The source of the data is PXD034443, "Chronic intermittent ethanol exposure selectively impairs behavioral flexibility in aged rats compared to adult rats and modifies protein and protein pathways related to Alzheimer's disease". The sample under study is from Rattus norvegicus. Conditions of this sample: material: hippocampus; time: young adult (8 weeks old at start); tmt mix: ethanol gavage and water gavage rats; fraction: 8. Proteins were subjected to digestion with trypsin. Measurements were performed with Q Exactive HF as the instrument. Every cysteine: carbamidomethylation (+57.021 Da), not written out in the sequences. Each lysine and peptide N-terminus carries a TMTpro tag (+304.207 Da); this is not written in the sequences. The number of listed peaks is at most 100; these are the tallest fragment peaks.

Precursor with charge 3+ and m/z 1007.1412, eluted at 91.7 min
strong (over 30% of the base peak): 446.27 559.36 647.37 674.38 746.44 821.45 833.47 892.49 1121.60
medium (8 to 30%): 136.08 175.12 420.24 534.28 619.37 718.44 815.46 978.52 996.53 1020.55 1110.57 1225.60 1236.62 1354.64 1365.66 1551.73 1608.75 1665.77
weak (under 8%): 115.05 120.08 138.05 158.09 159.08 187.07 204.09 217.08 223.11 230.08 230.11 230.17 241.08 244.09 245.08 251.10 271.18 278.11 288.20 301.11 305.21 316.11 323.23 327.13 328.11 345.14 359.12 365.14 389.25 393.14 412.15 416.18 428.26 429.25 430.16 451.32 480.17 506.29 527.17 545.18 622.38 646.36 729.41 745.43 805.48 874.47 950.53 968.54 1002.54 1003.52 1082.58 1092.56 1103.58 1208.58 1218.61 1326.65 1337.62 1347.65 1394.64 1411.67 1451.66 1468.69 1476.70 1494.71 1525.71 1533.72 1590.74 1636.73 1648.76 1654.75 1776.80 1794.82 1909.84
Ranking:
* DNIVSYNDEGGGEEDTQAFDIGTLR: high
Chemical formula: C121[13C]7H196N32[15N]2O50 | Backbone bonds with an ion: 24 of 24 | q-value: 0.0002
Assignments: internal-GG = 115.05, immonium F = 120.08, immonium Y = 136.08, y1-NH3 = 158.09, internal-GT = 159.08, y1 = 175.12, internal-EG = 187.07, internal-DT = 217.08, internal-SY-CO = 223.11, internal-ND = 230.08, internal-TQ = 230.11, internal-EGG = 244.09, internal-DE = 245.08, internal-SY = 251.10, y2-NH3 = 271.18, internal-YN = 278.11, y2 = 288.20, internal-EGGG = 301.11, tag ion = 305.21, internal-GEE = 316.11, internal-DTQ-H2O = 327.13, internal-DTQ = 345.14, internal-NDE = 359.12, internal-SYN = 365.14, y3 = 389.25, internal-YND = 393.14, internal-DTQA = 416.18, b1 = 420.24, y4-H2O = 428.26, y4-NH3 = 429.25, y4 = 446.27, internal-SYND = 480.17, a2 = 506.29, b2 = 534.28, y5 = 559.36, a3 = 619.37, b3 = 647.37, y6 = 674.38, a4 = 718.44, b4-NH3 = 729.41, b4 = 746.44, a5 = 805.48, b5-H2O = 815.46, y7 = 821.45, b5 = 833.47, y8-H2O = 874.47, y8 = 892.49, a6 = 968.54, b6-H2O = 978.52, b6 = 996.53, y9-H2O = 1002.54, y9-NH3 = 1003.52, y9 = 1020.55, a7 = 1082.58, b7-H2O = 1092.56, y10-H2O = 1103.58, b7 = 1110.57, y10 = 1121.60, b8-NH3 = 1208.58, y11-H2O = 1218.61, b8 = 1225.60, y11 = 1236.62, a9 = 1326.65, b9-NH3 = 1337.62, y12-H2O = 1347.65, b9 = 1354.64, y12 = 1365.66, b10-NH3 = 1394.64, b10 = 1411.67, b11-NH3 = 1451.66, b11 = 1468.69, y13-H2O = 1476.70, y13 = 1494.71, b12 = 1525.71, y14-H2O = 1533.72, y14 = 1551.73, y15-H2O = 1590.74, y15 = 1608.75, b13-H2O = 1636.73, y16-NH3 = 1648.76, b13 = 1654.75, y16 = 1665.77, y17-H2O = 1776.80, y17 = 1794.82, y18 = 1909.84